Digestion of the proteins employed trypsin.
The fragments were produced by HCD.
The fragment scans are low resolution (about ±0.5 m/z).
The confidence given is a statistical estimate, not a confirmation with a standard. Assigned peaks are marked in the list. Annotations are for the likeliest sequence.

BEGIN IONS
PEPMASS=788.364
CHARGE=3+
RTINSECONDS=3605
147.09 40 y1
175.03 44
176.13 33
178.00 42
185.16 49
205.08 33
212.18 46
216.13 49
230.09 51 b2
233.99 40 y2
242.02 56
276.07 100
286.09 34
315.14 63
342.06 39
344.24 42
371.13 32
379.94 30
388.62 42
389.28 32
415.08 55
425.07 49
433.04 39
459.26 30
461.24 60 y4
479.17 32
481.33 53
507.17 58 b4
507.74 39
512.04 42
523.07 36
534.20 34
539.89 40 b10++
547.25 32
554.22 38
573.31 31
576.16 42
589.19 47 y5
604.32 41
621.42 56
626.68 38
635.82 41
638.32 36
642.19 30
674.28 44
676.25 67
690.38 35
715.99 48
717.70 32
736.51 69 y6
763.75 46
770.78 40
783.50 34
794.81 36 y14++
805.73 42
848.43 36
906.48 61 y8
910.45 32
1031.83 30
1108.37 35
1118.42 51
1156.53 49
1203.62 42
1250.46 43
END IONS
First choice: [Carbamidomethyl]-ATNYNPGSESTDYGIFQINSK - very likely
Formula: C102H151N27O38; Theoretical neutral mass: 2362.0713 Da; Share of listed intensity explained: 18%; Bond coverage: 10 of 20; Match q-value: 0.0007; Observed mass: 2362.070 Da; Residues the ladder does not order: A1-T2, N3-Y4, N5-G7, S8-S10, T11-Y13, G14-I15, I18-N19